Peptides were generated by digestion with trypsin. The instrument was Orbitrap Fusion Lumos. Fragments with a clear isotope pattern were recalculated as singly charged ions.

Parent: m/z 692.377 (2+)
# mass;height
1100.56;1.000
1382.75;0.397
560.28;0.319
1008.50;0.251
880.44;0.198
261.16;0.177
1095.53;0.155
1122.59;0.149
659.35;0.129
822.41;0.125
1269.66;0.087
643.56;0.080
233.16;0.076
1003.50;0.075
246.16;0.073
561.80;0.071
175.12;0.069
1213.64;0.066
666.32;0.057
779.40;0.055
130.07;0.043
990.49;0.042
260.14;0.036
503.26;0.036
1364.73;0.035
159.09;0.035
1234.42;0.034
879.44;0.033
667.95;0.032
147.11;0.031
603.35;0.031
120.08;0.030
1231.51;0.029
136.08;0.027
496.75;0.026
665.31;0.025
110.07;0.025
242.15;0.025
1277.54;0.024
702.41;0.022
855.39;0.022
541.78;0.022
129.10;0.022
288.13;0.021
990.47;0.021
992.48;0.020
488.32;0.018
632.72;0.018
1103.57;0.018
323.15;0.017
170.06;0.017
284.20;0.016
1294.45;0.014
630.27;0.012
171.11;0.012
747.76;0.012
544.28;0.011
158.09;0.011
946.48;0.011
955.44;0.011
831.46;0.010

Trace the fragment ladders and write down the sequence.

The 2+ precursor ion, m/z 692.377, has neutral mass 1382.739 Da.

y fragments, read from the C-terminus, starting with one water and one proton (19.018):
y1 147.11: +128.09 = K
y 488.32: +341.21 = an open gap
y 603.35: +115.03 = D
y 702.41: +99.06 = V
y 831.46: +129.05 = E
y 946.48: +115.02 = D
y 1003.50: +57.02 = G
y 1100.56: +97.06 = P
y 1213.64: +113.08 = L/I
Remaining mass between the last y ion and MH+: 170.11 = a gap that fits A + V, or G + L/I (order open)

b ladder, starting at 1.007 for a proton, read from the N-terminus:
b2 171.11: +170.10 = a gap that fits A + V, or G + L/I (order open)
b3 284.20: +113.09 = L/I

Result: <170.10>LPGDEVD<341.21>K, incomplete where a mass is shown. I and L are not distinguished.

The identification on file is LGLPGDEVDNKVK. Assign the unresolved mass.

- LG: calculated 170.106, observed 170.10
- NKV: calculated 341.206, observed 341.21
The whole peptide comes to 1382.741 Da, against 1382.739 measured.

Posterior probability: 0.99
Fragment assignments: y1-18 at 129.10 | y1 at 147.11 | b2 at 171.11 | b3 at 284.20 | y4 at 488.32 | y10-18(2+) at 541.78 | y5 at 603.35 | y6 at 702.41 | y7 at 831.46 | y8 at 946.48 | b10-18 at 992.48 | y9 at 1003.50 | y10 at 1100.56 | y11 at 1213.64